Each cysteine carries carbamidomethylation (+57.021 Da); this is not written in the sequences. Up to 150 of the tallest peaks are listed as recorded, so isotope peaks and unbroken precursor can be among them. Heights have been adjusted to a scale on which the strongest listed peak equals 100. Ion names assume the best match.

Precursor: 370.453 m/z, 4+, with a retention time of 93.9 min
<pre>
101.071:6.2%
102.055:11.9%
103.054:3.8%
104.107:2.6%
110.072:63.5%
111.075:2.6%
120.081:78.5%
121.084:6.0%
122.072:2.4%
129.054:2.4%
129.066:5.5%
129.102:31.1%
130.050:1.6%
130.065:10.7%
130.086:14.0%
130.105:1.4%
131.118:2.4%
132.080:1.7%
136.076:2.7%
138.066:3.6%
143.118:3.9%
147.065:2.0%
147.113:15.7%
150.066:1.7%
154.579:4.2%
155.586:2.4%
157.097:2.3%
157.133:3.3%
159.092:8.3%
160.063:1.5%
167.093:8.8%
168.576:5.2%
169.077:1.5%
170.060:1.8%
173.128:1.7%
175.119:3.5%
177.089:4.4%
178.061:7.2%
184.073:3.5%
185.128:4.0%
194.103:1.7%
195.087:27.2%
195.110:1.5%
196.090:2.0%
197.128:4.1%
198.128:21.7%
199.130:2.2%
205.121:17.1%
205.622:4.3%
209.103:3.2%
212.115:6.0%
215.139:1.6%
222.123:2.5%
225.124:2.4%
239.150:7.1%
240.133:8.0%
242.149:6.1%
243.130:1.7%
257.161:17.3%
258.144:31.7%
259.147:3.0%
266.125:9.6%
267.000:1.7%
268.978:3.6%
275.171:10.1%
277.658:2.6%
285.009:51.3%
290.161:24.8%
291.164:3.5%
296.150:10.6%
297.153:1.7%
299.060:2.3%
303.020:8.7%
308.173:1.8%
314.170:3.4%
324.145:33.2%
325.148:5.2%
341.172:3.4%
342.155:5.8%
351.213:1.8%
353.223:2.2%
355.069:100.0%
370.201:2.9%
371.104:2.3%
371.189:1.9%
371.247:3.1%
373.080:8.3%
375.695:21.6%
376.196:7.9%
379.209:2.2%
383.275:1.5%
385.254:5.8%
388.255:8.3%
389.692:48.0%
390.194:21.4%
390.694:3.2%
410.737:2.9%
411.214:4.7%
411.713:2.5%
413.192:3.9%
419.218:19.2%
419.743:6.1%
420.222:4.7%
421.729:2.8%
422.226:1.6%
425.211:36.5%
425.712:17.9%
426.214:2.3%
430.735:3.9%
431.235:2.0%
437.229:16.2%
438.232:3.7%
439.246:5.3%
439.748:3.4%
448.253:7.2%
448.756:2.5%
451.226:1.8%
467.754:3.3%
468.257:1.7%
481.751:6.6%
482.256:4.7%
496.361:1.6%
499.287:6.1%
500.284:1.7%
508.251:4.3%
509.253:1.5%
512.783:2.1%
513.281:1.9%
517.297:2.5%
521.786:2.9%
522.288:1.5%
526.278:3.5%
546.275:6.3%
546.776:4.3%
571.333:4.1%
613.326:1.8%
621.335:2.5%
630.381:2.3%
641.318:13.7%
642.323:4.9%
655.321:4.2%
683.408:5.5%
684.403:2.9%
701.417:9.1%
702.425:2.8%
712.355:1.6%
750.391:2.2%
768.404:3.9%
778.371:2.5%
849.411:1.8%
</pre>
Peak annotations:
y1 +K 147.113
y2 +Q 275.171
y3 +I 388.255
y4 +E 517.297
y5 +L 630.381
y6 +A 701.417
y6²⁺ 351.213
y7²⁺ +H 419.743
y8²⁺ +G 448.253
y9²⁺ +F 521.786
b2 +HW 324.145
b3 +L 437.229
b5 +FG 641.318
b6 +H 778.371
b6²⁺ 389.692
b7 +A 849.411
b7²⁺ 425.211
b8²⁺ +L 481.751
b9²⁺ +E 546.275
y1-H2O 129.102
y1-NH3 130.086
y2-H2O 257.161
y2-NH3 258.144
y4-H2O 499.287
y6-H2O 683.408
y7-H2O²⁺ 410.737
y8-H2O²⁺ 439.246
y9-H2O²⁺ 512.783
b3-H2O 419.218
a2 296.150
a5 613.326
int AL-CO 157.133
int GH-CO 167.093
int AL 185.128
int GH 195.087
int HA 209.103
int IQ 242.149
int GHA 266.125
int ALE 314.170
int FGH 342.155
int GHAL 379.209
int FGHA 413.192
int HALE 451.226
imm. Q 101.071
imm. E 102.055
imm. H 110.072
imm. F 120.081
imm. W 159.092
imm. H+i 111.075
imm. F+i 121.084
int GH+i 196.090
y2-NH3+i 259.147
a2+i 297.153
b2+i 325.148
b6²⁺+i 390.194
b6²⁺+2i 390.694
b3-H2O+i 420.222
b7²⁺+i 425.712
b7²⁺+2i 426.214
b3+i 438.232
y8-H2O²⁺+i 439.748
y8²⁺+i 448.756
b8²⁺+i 482.256
y9-H2O²⁺+i 513.281
y9²⁺+i 522.288
b9²⁺+i 546.776
b5+i 642.323
y6+i 702.425
Sequence: HWLFGHALEIQK
Certainty: almost certain, 99%
Other candidates: nothing close
Mods: none; Elemental formula: C71H103N19O16; Share of listed intensity explained: 60%; Backbone bonds with an ion: 10 of 11; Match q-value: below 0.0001; Measured neutral mass: 1477.783 Da; Order taken from the database: H1-W2

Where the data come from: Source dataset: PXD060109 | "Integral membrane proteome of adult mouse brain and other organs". Taxonomy: Mus musculus. Experimental condition: genotype: wild type; material: lung; extract: integral membrane fraction (carbonate-extracted); time: adult. enzyme=trypsin.